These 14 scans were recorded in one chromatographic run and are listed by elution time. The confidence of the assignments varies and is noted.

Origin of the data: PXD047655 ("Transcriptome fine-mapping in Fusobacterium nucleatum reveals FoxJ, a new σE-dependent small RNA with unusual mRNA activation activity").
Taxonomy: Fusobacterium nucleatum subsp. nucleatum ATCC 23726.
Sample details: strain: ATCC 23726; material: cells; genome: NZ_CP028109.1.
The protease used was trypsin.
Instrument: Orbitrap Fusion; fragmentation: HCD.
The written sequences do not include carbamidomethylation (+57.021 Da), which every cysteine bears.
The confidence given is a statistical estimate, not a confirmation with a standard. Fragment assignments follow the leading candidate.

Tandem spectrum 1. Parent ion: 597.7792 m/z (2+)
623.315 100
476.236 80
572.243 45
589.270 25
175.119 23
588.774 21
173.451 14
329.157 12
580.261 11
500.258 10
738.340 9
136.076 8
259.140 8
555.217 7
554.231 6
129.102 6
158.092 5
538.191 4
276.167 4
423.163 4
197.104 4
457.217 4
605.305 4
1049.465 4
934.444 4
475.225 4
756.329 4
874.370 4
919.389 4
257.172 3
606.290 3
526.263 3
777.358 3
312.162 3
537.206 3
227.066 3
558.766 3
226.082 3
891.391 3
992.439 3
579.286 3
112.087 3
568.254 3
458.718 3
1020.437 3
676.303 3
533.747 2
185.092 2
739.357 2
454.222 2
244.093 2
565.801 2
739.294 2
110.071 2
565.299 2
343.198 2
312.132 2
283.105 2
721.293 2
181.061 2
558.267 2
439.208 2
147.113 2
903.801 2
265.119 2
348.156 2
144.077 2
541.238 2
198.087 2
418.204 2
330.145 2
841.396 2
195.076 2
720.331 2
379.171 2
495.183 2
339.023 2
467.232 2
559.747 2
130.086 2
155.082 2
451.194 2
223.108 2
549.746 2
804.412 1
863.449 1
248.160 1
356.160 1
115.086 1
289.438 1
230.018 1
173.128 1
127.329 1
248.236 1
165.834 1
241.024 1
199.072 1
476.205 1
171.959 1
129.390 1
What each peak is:
- 175.119: y1
- 276.167: y2
- 526.263: y4
- 623.315: y5
- 312.162: y5++
- 738.340: y6
- 476.236: y8++
- 533.747: y9++
- 244.093: b2
- 457.217: b4
- 572.243: b5
- 756.329: b7
- 919.389: b8
- 1020.437: b9
- 158.092: y1-NH3
- 259.140: y2-NH3
- 605.305: y5-H2O
- 606.290: y5-NH3
- 720.331: y6-H2O
- 934.444: y8-NH3
- 467.232: y8-H2O++
- 1049.465: y9-NH3
- 226.082: b2-H2O
- 227.066: b2-NH3
- 283.105: b3-H2O
- 439.208: b4-H2O
- 554.231: b5-H2O
- 555.217: b5-NH3
- 739.294: b7-NH3
- 451.194: b8-H2O++
- 891.391: a8
- 992.439: a9
- 588.774: precursor-H2O++
- 589.270: precursor-NH3++
- 185.092: int. PS
- 265.119: int. YT
- 329.157: int. N(+0.98)GR
- 330.145: int. PSY-H2O
- 348.156: int. PSY
- 112.087: Imm-R-NH3
- 136.076: Imm-Y
First choice: QN(+0.98)GRDPSYTR
Match confidence: near certain, 99%
Not ruled out: none

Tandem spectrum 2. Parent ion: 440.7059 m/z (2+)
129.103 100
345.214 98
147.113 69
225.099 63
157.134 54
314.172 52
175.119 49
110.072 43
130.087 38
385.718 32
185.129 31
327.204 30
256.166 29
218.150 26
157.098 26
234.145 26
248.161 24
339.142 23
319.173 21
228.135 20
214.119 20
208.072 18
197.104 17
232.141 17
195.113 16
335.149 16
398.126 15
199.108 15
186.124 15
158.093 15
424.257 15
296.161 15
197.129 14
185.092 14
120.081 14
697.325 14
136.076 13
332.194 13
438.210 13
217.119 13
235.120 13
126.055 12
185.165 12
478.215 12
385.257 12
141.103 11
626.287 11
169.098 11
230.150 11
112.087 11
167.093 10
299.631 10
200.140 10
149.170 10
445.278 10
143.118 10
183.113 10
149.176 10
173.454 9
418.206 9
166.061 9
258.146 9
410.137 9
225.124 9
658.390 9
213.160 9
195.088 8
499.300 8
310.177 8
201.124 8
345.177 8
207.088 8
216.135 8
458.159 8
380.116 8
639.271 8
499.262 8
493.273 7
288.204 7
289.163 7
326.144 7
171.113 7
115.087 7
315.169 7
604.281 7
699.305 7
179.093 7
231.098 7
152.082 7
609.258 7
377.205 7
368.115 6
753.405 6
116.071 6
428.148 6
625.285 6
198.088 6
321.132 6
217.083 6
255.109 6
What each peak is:
- 147.113: y1
- 234.145: y2
- 478.215: y4
- 625.285: y5
- 185.092: b2
- 129.103: y1-H2O
- 130.087: y1-NH3
- 216.135: y2-H2O
- 217.119: y2-NH3
- 345.177: y3-H2O
- 231.098: y4-NH3++
- 157.098: a2
- 228.135: a3
- 120.081: Imm-F
First choice: SPAFN(+0.98)ESK
Match confidence: near certain, 99%
Not ruled out: none

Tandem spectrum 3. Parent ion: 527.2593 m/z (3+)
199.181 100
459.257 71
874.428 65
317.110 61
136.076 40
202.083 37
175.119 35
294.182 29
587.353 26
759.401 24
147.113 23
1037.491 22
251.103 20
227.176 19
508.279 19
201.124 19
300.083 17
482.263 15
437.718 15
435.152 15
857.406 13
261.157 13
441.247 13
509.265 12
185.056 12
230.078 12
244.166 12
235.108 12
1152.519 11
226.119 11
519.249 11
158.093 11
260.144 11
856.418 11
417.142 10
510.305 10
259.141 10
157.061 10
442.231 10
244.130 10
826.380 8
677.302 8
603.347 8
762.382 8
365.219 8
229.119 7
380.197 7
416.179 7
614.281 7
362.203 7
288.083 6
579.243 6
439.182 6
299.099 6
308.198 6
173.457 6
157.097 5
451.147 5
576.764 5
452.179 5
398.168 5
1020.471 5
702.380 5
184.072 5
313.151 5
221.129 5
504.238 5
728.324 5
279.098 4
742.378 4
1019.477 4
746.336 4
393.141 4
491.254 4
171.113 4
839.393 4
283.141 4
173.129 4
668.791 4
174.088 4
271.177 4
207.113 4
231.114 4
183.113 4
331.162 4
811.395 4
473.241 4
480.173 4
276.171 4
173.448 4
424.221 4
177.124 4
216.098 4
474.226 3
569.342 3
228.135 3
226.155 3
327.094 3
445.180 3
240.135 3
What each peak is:
- 147.113: y1
- 261.157: y2
- 362.203: y3
- 459.257: y4
- 587.353: y5
- 294.182: y5++
- 702.380: y6
- 759.401: y7
- 874.428: y8
- 437.718: y8++
- 1037.491: y9
- 519.249: y9++
- 1152.519: y10
- 576.764: y10++
- 677.302: y12++
- 227.176: b2
- 244.130: y2-NH3
- 441.247: y4-H2O
- 442.231: y4-NH3
- 221.129: y4-H2O++
- 569.342: y5-H2O
- 742.378: y7-NH3
- 856.418: y8-H2O
- 857.406: y8-NH3
- 1019.477: y9-H2O
- 1020.471: y9-NH3
- 668.791: y12-NH3++
- 199.181: a2
- 173.129: int. LS-CO
- 174.088: int. SN-CO
- 183.113: int. LS-H2O
- 184.072: int. SN-H2O
- 201.124: int. LS
- 202.083: int. SN
- 216.098: int. TN
- 226.155: int. KP
- 230.078: int. ND
- 251.103: int. DY-CO
- 279.098: int. DY
- 288.083: int. N(+0.98)GD
- 299.099: int. SND-H2O
- 313.151: int. PTN
- 317.110: int. SND
- 393.141: int. NDY
- 416.179: int. N(+0.98)GDK
- 451.147: int. DYN(+0.98)G
- 480.173: int. SNDY
- 136.076: Imm-Y
First choice: LLSNDYN(+0.98)GDKPTNK
Match confidence: near certain, 99%
Not ruled out: none

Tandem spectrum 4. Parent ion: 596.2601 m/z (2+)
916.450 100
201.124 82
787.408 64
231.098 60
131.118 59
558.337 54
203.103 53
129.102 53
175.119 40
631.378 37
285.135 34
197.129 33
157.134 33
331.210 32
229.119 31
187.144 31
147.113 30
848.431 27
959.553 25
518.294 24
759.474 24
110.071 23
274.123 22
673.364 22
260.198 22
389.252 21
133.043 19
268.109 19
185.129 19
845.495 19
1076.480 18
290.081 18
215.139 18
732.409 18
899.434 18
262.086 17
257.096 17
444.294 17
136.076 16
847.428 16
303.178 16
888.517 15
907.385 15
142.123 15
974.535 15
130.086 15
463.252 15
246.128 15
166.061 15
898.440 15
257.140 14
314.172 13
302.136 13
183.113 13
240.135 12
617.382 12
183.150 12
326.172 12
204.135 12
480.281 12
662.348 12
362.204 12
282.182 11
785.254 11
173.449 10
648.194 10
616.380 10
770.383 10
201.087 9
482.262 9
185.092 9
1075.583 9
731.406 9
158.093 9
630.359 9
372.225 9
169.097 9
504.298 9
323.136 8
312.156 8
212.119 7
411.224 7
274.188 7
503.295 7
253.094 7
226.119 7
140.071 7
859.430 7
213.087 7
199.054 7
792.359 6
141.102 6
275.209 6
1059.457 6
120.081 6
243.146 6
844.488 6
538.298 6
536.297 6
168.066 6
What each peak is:
- 147.113: y1
- 260.198: y2
- 792.359: y7
- 907.385: y8
- 285.135: b2
- 129.102: y1-H2O
- 130.086: y1-NH3
- 257.140: a2
- 110.071: Imm-H
- 120.081: Imm-F
First choice: FHN(+0.98)GNDMDIK
Match confidence: toss-up, 50%
Not ruled out: none

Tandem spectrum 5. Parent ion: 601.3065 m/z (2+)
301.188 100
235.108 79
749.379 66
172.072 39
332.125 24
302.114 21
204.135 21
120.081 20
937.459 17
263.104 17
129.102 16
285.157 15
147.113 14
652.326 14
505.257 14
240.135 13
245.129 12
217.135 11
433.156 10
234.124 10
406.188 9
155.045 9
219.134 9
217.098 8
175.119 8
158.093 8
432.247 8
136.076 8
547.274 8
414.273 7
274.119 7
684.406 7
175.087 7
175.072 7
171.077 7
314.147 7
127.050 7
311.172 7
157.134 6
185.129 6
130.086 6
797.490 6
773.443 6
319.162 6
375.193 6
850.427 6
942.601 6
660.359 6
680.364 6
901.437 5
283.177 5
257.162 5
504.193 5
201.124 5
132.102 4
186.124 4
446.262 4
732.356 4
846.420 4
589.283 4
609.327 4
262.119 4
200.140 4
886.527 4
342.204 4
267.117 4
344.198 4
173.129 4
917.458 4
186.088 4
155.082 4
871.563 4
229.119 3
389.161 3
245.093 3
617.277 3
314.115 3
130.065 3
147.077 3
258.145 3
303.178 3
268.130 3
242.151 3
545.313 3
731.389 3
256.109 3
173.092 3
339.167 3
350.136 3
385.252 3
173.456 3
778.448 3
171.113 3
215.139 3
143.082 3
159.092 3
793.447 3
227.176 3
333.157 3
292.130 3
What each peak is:
- 147.113: y1
- 204.135: y2
- 301.188: y3
- 414.273: y4
- 545.313: y5
- 731.389: y6
- 846.420: y7
- 917.458: y8
- 172.072: b2
- 285.157: b3
- 129.102: y1-H2O
- 130.086: y1-NH3
- 186.124: y2-H2O
- 283.177: y3-H2O
- 155.045: b2-NH3
- 268.130: b3-NH3
- 339.167: b4-NH3
- 257.162: a3
- 433.156: int. N(+0.98)WM
- 504.193: int. AN(+0.98)WM
- 159.092: Imm-W
First choice: GNLAN(+0.98)WMIPGK
Match confidence: near certain, 99%
Not ruled out: none

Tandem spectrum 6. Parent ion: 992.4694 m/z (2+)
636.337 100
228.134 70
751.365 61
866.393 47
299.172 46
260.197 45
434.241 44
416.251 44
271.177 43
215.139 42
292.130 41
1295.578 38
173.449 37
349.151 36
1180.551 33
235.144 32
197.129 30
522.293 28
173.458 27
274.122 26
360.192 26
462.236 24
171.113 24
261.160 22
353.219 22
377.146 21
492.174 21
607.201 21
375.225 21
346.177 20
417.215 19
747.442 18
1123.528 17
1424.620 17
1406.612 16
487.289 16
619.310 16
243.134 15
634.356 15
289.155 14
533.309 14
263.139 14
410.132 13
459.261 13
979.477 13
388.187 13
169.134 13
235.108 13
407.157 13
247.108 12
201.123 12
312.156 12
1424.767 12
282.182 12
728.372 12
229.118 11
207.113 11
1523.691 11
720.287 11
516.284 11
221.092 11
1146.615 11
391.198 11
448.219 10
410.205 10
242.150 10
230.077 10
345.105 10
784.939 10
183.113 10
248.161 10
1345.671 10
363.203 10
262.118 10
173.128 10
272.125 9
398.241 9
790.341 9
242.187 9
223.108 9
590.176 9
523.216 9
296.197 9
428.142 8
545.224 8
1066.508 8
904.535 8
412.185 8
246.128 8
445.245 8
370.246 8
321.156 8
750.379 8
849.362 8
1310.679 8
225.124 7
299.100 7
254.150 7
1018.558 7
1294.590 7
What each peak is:
- 260.197: y2
- 375.225: y3
- 522.293: y4
- 636.337: y5
- 751.365: y6
- 866.393: y7
- 979.477: y8
- 1066.508: y9
- 1123.528: y10
- 1180.551: y11
- 1294.590: y12
- 171.113: b2
- 228.134: b3
- 299.172: b4
- 462.236: b5
- 242.187: y2-H2O
- 619.310: y5-NH3
- 849.362: y7-NH3
- 1406.612: y13-NH3
- 271.177: a4
- 434.241: a5
- 242.150: int. LGA
- 292.130: int. GAY
- 345.105: int. DN(+0.98)N
- 377.146: int. N(+0.98)NF
- 391.198: int. GAYV
- 492.174: int. DN(+0.98)NF
First choice: GLGAYVENGGSIDN(+0.98)NFDIK
Match confidence: very likely, 95%
Not ruled out: none

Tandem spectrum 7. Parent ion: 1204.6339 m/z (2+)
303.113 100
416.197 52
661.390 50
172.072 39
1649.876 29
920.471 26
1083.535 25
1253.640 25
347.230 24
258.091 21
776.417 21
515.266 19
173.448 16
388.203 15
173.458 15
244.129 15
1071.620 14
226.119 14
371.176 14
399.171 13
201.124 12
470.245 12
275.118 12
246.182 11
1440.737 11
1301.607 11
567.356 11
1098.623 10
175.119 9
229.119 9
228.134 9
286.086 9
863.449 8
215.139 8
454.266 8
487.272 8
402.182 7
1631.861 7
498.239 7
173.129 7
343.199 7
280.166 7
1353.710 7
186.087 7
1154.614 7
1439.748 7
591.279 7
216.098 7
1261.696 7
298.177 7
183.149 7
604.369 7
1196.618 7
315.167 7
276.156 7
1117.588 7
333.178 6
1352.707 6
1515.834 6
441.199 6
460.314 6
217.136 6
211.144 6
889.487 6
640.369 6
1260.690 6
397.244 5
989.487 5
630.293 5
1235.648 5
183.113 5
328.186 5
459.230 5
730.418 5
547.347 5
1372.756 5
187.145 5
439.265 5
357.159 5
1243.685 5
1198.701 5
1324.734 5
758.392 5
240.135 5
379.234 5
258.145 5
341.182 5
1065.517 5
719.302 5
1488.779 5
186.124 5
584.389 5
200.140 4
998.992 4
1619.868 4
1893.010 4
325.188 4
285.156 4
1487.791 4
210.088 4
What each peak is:
- 246.182: y2
- 347.230: y3
- 460.314: y4
- 547.347: y5
- 604.369: y6
- 661.390: y7
- 776.417: y8
- 863.449: y9
- 920.471: y10
- 1083.535: y11
- 1196.618: y12
- 1253.640: y13
- 1352.707: y14
- 1439.748: y15
- 1649.876: y17
- 889.487: y18++
- 1893.010: y19
- 172.072: b2
- 303.113: b3
- 416.197: b4
- 515.266: b5
- 630.293: b6
- 758.392: b7
- 1324.734: b13
- 1487.791: b14
- 1631.861: b16
- 1065.517: y11-H2O
- 286.086: b3-NH3
- 399.171: b4-NH3
- 498.239: b5-NH3
- 275.118: a3
- 388.203: a4
- 487.272: a5
- 173.129: int. LS-CO
- 183.113: int. LS-H2O
- 183.149: int. PL-CO
- 187.145: int. IT-CO
- 201.124: int. LS
- 211.144: int. PL
- 215.139: int. IT
- 240.135: int. GSI-H2O
- 244.129: int. DK
- 258.145: int. GSI
- 280.166: int. PLS-H2O
- 298.177: int. PLS
- 315.167: int. GGSI
- 328.186: int. LVD
- 341.182: int. DKP
- 343.199: int. VDK
- 397.244: int. PLSV
- 454.266: int. DKPL
- 459.230: int. MLVD
- 567.356: int. PLSVGI
- 1353.710: y14 M+1
First choice: GNMLVDKPLSVGIYGSN(+0.98)GGSITVK selected as M+1
Match confidence: very likely, 90%
Not ruled out: none

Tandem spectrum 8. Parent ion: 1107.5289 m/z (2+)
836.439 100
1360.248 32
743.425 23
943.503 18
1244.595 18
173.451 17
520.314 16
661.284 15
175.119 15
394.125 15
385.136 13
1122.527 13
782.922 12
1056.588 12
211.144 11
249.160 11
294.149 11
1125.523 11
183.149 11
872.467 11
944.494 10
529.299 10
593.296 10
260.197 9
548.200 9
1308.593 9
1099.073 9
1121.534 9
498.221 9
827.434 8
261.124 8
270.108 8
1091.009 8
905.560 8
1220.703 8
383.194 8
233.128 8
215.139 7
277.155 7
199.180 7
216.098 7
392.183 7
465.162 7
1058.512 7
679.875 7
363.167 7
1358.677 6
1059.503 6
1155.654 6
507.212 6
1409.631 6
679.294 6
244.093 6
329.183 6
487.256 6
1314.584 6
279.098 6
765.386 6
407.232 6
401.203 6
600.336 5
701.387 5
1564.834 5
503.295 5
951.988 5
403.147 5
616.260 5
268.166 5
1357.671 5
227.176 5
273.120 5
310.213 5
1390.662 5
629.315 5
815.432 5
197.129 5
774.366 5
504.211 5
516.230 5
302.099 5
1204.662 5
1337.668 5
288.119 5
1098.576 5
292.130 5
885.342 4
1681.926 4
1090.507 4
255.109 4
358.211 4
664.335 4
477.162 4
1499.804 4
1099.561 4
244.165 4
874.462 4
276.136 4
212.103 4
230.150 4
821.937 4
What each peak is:
- 294.149: y2
- 407.232: y3
- 593.296: y5
- 664.335: y6
- 765.386: y7
- 1308.593: y11
- 277.155: b2
- 392.183: b3
- 507.212: b4
- 679.294: b6
- 230.150: y2-CH4SO
- 276.136: y2-H2O
- 529.299: y5-CH4SO
- 600.336: y6-CH4SO
- 701.387: y7-CH4SO
- 815.432: y8-CH4SO
- 1058.512: y10-CH4SO
- 1244.595: y11-CH4SO
- 1357.671: y12-CH4SO
- 661.284: b6-H2O
- 774.366: b7-H2O
- 249.160: a2
- 1358.677: y12-CH4SO M+1
First choice: IYDDATLIWNENTAGEIM(+15.99)K selected as M+1
Match confidence: very likely, 90%
Not ruled out: none

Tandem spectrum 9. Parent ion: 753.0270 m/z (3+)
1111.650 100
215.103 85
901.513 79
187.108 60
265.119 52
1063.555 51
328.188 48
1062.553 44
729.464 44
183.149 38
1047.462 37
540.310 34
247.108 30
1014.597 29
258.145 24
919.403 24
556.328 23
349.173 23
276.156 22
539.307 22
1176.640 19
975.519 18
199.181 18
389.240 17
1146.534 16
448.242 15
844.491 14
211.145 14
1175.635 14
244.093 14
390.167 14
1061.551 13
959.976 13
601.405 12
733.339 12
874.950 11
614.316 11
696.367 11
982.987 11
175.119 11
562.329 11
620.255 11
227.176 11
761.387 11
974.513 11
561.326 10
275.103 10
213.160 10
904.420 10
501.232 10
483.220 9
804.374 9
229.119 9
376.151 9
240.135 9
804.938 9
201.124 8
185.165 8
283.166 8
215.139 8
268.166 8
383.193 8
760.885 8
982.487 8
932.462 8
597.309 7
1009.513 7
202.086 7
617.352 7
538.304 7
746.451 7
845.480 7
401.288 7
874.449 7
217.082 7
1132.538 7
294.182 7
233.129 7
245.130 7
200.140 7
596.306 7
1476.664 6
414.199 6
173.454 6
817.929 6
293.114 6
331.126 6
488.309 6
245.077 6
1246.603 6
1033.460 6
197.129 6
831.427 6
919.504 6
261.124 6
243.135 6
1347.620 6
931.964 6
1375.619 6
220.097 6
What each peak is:
- 276.156: y2
- 389.240: y3
- 488.309: y4
- 617.352: y5
- 974.513: y8
- 696.367: y11++
- 760.885: y12++
- 874.449: y14++
- 931.964: y15++
- 982.487: y16++
- 293.114: b2
- 258.145: y2-H2O
- 275.103: b2-H2O
- 376.151: b3-H2O
- 265.119: a2
- 761.387: y12++ M+1
- 874.950: y14++ M+1
- 932.462: y15++ M+1
- 975.519: y8 M+1
- 982.987: y16++ M+1
First choice: EYTDNLENRFELDEVLEK selected as M+1
Match confidence: very likely, 90%
Not ruled out: none

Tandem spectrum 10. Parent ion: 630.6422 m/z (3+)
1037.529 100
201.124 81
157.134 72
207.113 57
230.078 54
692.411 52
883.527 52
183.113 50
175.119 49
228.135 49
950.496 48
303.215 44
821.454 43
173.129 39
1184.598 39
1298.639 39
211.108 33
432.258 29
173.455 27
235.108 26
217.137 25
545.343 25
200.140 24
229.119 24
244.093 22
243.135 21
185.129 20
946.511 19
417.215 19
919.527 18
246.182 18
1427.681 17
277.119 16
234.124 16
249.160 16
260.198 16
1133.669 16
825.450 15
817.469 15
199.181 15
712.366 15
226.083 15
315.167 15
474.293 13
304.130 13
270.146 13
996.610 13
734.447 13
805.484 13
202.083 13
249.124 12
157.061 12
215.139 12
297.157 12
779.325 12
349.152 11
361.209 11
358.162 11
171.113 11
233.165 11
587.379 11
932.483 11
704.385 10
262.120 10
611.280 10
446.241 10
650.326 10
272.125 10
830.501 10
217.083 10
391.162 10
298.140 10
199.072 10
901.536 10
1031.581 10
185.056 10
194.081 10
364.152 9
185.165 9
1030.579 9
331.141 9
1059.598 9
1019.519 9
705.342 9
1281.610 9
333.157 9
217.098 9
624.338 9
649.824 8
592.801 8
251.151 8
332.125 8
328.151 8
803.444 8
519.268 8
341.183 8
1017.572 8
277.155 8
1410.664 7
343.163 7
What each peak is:
- 175.119: y1
- 303.215: y2
- 432.258: y3
- 545.343: y4
- 692.411: y5
- 821.454: y6
- 950.496: y7
- 1037.529: y8
- 519.268: y8++
- 1184.598: y9
- 592.801: y9++
- 1298.639: y10
- 649.824: y10++
- 1427.681: y11
- 228.135: b2
- 315.167: b3
- 803.444: y6-H2O
- 932.483: y7-H2O
- 1019.519: y8-H2O
- 1281.610: y10-NH3
- 1410.664: y11-NH3
- 705.342: y11-H2O++
- 211.108: b2-NH3
- 297.157: b3-H2O
- 298.140: b3-NH3
- 200.140: a2
- 331.141: int. NSF-H2O
- 349.152: int. NSF
- 364.152: int. SFE
- 391.162: int. FEN
- 650.326: y10++ M+1
First choice: LNSFENFSEEFLEKR selected as M+1
Match confidence: near certain, 99%
Not ruled out: none

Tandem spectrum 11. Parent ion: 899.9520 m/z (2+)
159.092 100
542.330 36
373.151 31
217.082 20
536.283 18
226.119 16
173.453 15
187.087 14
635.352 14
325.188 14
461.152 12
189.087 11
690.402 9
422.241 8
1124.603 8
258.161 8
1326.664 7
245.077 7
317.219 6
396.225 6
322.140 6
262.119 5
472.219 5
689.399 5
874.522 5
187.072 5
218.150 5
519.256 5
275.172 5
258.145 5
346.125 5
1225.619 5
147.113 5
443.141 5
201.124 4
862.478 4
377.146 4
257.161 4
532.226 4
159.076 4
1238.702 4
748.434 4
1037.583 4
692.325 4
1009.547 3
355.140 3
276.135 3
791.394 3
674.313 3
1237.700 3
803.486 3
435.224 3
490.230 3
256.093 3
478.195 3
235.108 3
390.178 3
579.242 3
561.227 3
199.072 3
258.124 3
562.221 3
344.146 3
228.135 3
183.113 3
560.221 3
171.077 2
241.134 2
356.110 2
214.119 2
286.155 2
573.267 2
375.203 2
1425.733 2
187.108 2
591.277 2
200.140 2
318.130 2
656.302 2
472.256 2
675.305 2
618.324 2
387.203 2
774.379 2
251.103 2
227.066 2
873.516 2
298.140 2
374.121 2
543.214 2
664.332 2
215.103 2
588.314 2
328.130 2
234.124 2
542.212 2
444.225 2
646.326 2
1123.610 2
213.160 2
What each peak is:
- 147.113: y1
- 275.172: y2
- 422.241: y3
- 536.283: y4
- 635.352: y5
- 748.434: y6
- 862.478: y7
- 1009.547: y8
- 1225.619: y10
- 1326.664: y11
- 1425.733: y12
- 187.072: b2
- 373.151: b3
- 472.219: b4
- 573.267: b5
- 674.313: b6
- 257.161: y2-H2O
- 258.145: y2-NH3
- 519.256: y4-NH3
- 618.324: y5-NH3
- 355.140: b3-H2O
- 656.302: b6-H2O
- 159.076: a2
- 444.225: a4
- 183.113: int. VT-H2O
- 189.087: int. TD-CO
- 199.072: int. TD-H2O
- 200.140: int. NI-CO
- 201.124: int. VT
- 213.160: int. IV
- 214.119: int. VN
- 217.082: int. TD
- 228.135: int. NI
- 234.124: int. FN-CO
- 258.124: int. AW
- 258.161: int. WV-CO
- 262.119: int. FN
- 276.135: int. FQ
- 286.155: int. WV
- 318.130: int. TTD
- 375.203: int. FNI
- 377.146: int. DFN
- 387.203: int. WVT
- 390.178: int. NFQ
- 478.195: int. TDFN
- 490.230: int. DFNI
- 159.092: Imm-W
First choice: DAWVTTDFNIVNFQK selected as M+1
Match confidence: near certain, 99%
Not ruled out: none

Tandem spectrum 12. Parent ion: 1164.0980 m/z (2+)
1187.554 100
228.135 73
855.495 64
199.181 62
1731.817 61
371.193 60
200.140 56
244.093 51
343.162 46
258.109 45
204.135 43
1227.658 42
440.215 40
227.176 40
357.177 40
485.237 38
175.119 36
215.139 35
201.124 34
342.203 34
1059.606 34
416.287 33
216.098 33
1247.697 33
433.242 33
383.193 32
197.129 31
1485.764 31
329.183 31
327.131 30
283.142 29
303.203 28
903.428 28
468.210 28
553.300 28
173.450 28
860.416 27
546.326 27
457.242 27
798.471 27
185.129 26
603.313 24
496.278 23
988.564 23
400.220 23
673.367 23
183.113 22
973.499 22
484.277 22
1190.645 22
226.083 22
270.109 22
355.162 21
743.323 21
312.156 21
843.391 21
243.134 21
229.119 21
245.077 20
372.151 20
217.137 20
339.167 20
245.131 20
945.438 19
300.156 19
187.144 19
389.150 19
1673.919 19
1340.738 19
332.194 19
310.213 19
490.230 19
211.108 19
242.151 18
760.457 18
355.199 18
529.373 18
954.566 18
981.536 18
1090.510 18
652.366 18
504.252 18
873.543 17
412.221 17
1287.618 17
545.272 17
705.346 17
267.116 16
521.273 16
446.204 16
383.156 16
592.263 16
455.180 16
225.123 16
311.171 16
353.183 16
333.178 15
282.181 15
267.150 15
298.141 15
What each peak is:
- 204.135: y2
- 303.203: y3
- 416.287: y4
- 529.373: y5
- 798.471: y8
- 855.495: y9
- 954.566: y10
- 1227.658: y13
- 1340.738: y14
- 228.135: b2
- 343.162: b3
- 743.323: b7
- 211.108: b2-NH3
- 455.180: b4-NH3
- 200.140: a2
First choice: NLDEN(+0.98)GVIMIGSEVGPGDILVGK
Match confidence: very likely, 90%
Not ruled out: none

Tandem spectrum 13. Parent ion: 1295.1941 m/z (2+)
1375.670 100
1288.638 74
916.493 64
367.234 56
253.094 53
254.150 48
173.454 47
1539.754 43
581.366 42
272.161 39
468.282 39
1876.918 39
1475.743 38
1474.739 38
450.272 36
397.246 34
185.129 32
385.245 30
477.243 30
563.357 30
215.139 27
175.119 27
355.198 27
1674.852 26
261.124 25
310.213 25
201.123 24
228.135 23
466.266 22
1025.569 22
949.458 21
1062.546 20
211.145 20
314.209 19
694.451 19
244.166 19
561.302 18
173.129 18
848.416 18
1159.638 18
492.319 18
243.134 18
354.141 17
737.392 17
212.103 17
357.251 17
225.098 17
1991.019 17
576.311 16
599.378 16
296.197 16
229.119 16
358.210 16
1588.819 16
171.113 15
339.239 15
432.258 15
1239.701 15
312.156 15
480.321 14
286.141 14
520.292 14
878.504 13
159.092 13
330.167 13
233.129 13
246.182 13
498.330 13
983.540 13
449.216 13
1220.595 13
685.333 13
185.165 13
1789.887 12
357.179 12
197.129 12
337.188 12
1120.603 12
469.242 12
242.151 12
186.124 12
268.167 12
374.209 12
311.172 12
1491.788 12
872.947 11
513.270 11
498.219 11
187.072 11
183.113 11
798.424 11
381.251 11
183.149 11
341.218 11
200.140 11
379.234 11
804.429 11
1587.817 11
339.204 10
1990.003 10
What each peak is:
- 432.258: y3
- 561.302: y4
- 848.416: y7
- 949.458: y8
- 1062.546: y9
- 1288.638: y11
- 1375.670: y12
- 1474.739: y13
- 1587.817: y14
- 1674.852: y15
- 1789.887: y16
- 1876.918: y17
- 1990.003: y18
- 185.129: b2
- 272.161: b3
- 385.245: b4
- 498.330: b5
- 599.378: b6
- 254.150: b3-H2O
- 367.234: b4-H2O
- 480.321: b5-H2O
- 581.366: b6-H2O
- 694.451: b7-H2O
- 983.540: b10-H2O
- 244.166: a3
- 357.251: a4
- 296.197: int. LSI-H2O
- 314.209: int. LSI
- 397.246: int. LVSP
- 1475.743: y13 M+1
- 1588.819: y14 M+1
- 1991.019: y18 M+1
First choice: ALSILTISDSLVSPEITSAEEREK selected as M+1
Match confidence: near certain, 99%
Not ruled out: none

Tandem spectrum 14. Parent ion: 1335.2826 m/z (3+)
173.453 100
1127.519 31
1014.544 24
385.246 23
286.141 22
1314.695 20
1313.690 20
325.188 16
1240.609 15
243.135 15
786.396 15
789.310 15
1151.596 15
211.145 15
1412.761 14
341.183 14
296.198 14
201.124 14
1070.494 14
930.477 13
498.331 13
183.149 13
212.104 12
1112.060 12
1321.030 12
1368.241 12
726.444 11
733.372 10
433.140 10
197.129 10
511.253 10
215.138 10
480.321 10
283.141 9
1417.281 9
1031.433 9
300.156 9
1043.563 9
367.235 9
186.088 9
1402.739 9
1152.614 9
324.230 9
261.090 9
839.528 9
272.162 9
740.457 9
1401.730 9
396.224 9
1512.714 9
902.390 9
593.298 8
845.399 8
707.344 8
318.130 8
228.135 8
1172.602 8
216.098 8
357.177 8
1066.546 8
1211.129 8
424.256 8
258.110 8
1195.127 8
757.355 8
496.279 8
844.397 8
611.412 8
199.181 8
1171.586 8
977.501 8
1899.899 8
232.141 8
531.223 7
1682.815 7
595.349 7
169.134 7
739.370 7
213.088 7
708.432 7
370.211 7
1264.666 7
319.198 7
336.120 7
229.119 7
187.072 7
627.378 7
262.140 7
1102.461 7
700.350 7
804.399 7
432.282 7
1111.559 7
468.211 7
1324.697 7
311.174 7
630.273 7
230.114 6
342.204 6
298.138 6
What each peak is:
- 262.140: y2
- 593.298: y5
- 707.344: y6
- 844.397: y7
- 1070.494: y9
- 1127.519: y10
- 1240.609: y11
- 1512.714: y14
- 1682.815: y16
- 1111.559: y21++
- 286.141: b3
- 789.310: b7
- 902.390: b8
- 1031.433: b9
- 1102.461: b10
- 804.399: y15-H2O++
- 845.399: y7 M+1
- 1112.060: y21++ M+1
First choice: IGDMEQDLEAMSGTMATPLITN(+0.98)GISGQLGPEHNSIMDK selected as M+1
Match confidence: very likely, 90%
Not ruled out: none